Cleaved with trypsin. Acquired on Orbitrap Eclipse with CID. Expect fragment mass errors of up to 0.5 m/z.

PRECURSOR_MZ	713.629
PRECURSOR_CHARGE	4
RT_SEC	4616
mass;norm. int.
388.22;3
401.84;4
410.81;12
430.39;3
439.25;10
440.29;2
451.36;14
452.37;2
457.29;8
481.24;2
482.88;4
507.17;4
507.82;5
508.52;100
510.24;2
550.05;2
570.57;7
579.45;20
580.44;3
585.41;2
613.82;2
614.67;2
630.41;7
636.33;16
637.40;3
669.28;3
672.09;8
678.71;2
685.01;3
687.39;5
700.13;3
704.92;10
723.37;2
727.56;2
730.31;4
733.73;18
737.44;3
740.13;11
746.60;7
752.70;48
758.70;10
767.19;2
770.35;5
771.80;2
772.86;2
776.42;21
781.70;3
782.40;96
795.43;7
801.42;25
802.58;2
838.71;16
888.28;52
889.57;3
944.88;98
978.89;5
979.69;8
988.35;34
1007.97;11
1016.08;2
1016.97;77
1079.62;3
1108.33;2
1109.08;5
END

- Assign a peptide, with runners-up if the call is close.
  [+42.0106]-MEAATHQVGMAGPRPVVLSGPSGAGK[+304.2071] (confident)

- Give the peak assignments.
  {"y(1) +K[+304.2071]": 451.36, "y(2) +G": 508.52, "y(3) +A": 579.45, "y(4) +G": 636.33, "y(5) +S": 723.37, "y(6) 2+ +P": 410.81, "y(7) 2+ +G": 439.25, "b(12) 2+": 613.82, "b(16) 2+": 838.71, "b(17) 2+ +V": 888.28, "b(18) 2+ +L": 944.88, "b(19) 2+ +S": 988.35, "b(20) 2+ +G": 1016.97, "b(23) 3+ +PSG": 758.70, "b(24) 3+ +A": 782.40, "b(25) 3+ +G": 801.42, "b(20)-H2O 2+ or b(20)-NH3 2+": 1007.97, "y(1) isotope": 452.37, "y(3) isotope": 580.44, "y(4) isotope": 637.40}